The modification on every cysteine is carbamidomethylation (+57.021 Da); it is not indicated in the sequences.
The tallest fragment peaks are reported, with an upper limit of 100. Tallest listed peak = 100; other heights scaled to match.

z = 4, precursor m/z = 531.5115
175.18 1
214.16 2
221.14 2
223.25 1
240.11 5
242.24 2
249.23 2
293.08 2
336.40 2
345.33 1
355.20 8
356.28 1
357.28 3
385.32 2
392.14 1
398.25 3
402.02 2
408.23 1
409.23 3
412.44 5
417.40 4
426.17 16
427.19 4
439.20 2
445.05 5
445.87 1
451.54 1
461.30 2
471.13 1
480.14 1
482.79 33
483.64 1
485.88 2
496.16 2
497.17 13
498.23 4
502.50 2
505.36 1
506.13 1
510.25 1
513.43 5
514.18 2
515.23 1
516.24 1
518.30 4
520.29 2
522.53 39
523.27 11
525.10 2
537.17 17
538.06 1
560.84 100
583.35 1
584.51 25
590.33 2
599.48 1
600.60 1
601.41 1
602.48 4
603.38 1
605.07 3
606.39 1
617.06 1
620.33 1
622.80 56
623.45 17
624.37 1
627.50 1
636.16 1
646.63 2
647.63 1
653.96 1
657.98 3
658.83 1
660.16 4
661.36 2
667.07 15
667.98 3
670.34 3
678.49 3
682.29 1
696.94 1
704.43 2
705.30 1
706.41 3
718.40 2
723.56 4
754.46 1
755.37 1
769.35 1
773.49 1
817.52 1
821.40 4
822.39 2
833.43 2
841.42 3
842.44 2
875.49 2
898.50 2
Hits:
* EQDAAYLESLKADQEKER (0.99)
Modifications: none; Elemental formula: C89H143N25O35; Matched intensity: 57%; Bond coverage: 6 of 17; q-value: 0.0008; Stretches of unproven order: E1-Q2, S9-R18
Assigned peaks:
ion	m/z
b10^2 or y14^3	560.84
y16^3	622.80
y12^3	482.79
y15^3	584.51
y13^3	537.17
b4-H2O	426.17
y11^2	667.07
b5-H2O	497.17
b3-H2O	355.20
b2-H2O	240.11
y10^2	602.48
y12^2	723.56
b3-H2O iso1	356.28

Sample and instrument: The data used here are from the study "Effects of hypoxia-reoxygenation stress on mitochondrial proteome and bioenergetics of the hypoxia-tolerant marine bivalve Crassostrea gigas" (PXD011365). Taxonomy: Magallana gigas. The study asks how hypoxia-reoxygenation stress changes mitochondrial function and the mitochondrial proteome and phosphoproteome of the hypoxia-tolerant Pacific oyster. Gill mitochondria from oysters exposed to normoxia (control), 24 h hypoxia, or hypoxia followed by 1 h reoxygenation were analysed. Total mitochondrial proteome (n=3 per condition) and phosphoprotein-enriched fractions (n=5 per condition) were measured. Sample details: material: gill mitochondria; extract: phosphoprotein-enriched mitochondrial proteins. Cleaved with trypsin. Fragments were measured at unit resolution, so match them within 0.5 m/z.